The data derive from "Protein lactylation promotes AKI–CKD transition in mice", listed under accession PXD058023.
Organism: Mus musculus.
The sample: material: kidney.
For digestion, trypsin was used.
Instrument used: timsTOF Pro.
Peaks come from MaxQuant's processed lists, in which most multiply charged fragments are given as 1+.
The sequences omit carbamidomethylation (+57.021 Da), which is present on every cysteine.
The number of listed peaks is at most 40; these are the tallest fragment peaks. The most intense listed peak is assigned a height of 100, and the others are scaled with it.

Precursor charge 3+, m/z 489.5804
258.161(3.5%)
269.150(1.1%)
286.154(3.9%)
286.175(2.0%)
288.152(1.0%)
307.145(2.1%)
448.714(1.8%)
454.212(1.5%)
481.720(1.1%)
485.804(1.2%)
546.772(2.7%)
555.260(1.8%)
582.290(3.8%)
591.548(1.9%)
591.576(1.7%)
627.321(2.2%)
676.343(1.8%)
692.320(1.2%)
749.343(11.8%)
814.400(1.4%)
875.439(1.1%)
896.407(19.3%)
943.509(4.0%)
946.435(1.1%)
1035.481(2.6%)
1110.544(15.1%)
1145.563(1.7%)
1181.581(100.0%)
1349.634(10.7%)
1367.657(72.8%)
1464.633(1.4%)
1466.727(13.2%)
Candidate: VWAK(hib)FGHTFCK
Match confidence: 0.90
Error: +1.2 ppm
Intensity explained: 91%
Backbone bonds with an ion: 9 of 10
Source protein: Transcriptional activator protein Pur-alpha (Pura, P42669)
Position in protein: 262-272
Precursor neutral mass: 1465.719 Da
Assigned peaks:
258.161(3.5%) = a(2)
269.150(1.1%) = unassigned
286.154(3.9%) = b(2)
286.175(2.0%) = AK(hib) internal
288.152(1.0%) = unassigned
307.145(2.1%) = y(2)
448.714(1.8%) = y(7)(2+)
454.212(1.5%) = y(3)
481.720(1.1%) = unassigned
485.804(1.2%) = unassigned
546.772(2.7%) = y(8)-H2O(2+)
555.260(1.8%) = y(4)
582.290(3.8%) = y(9)-H2O(2+)
591.548(1.9%) = unassigned
591.576(1.7%) = unassigned
627.321(2.2%) = unassigned
676.343(1.8%) = unassigned
692.320(1.2%) = y(5)
749.343(11.8%) = y(6)
814.400(1.4%) = unassigned
875.439(1.1%) = unassigned
896.407(19.3%) = y(7)
943.509(4.0%) = unassigned
946.435(1.1%) = unassigned
1035.481(2.6%) = unassigned
1110.544(15.1%) = y(8)
1145.563(1.7%) = unassigned
1181.581(100.0%) = y(9)
1349.634(10.7%) = y(10)-H2O
1367.657(72.8%) = y(10)
1464.633(1.4%) = unassigned
1466.727(13.2%) = precursor